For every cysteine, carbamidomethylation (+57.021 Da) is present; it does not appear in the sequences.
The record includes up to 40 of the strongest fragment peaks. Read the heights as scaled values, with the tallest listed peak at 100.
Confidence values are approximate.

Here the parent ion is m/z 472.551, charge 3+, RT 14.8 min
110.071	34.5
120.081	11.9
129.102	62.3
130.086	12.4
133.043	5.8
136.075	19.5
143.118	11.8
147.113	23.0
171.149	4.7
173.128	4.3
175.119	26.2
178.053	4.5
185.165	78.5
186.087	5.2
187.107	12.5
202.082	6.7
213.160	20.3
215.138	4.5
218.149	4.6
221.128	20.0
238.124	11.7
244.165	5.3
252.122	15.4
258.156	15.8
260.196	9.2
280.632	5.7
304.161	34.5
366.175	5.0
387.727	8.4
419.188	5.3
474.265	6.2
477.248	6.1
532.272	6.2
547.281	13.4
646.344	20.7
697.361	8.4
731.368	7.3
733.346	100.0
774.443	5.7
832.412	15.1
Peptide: HLDHGSYEGCLK, probability 95%
Elemental formula: C60H90N18O20S; Monoisotopic mass: 1414.6299 Da; Share of listed intensity explained: 29%; Termini: one end was not made by the enzyme; Order taken from the database: H1-D3, S6-E8, G9-C10
Ion assignments: 147.113 y1; 260.196 y2; 477.248 y4; 366.175 b3; 252.122 b4++; 280.632 b5++; 129.102 y1-H2O; 130.086 y1-NH3; 110.071 imm. H; 133.043 imm. C(cam); 136.075 imm. Y

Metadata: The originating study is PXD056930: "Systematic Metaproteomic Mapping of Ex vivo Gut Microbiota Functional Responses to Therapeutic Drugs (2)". Digested with trypsin. MS2 spectra: HCD, acquired on Orbitrap Exploris 480.